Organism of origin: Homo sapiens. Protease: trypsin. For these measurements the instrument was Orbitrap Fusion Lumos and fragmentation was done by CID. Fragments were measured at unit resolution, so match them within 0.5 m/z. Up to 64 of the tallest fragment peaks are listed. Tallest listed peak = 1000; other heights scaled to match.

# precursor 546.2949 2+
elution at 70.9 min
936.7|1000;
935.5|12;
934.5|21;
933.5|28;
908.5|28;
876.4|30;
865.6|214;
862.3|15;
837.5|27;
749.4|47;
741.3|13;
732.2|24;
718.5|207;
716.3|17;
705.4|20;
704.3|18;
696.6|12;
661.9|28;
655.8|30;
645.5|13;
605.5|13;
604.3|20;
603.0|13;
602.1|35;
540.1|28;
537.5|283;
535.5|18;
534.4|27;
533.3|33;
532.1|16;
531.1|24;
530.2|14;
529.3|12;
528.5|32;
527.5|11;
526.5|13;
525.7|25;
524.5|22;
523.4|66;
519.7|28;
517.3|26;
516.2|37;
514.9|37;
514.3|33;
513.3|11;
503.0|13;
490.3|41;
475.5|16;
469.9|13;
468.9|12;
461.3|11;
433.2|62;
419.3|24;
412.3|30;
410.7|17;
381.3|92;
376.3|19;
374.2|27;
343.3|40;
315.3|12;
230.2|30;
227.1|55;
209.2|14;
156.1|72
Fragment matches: 156.1 y(1) | 227.1 y(2) | 343.3 b(1) | 374.2 y(3) | 490.3 b(2) | 537.5 prec-H2O^2 | 604.3 b(4) | 718.5 b(5) | 749.4 y(7) | 837.5 a(6) | 865.6 b(6) | 908.5 a(7) | 936.7 b(7)
Best hit: [TMT6plex]-LFGGNFAH
Certainty: almost certain
Formula: C49[13C]4H75N12[15N]O12; Error: -0.9 ppm; Share of listed intensity explained: 63%; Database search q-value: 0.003; Protein's organism: Homo sapiens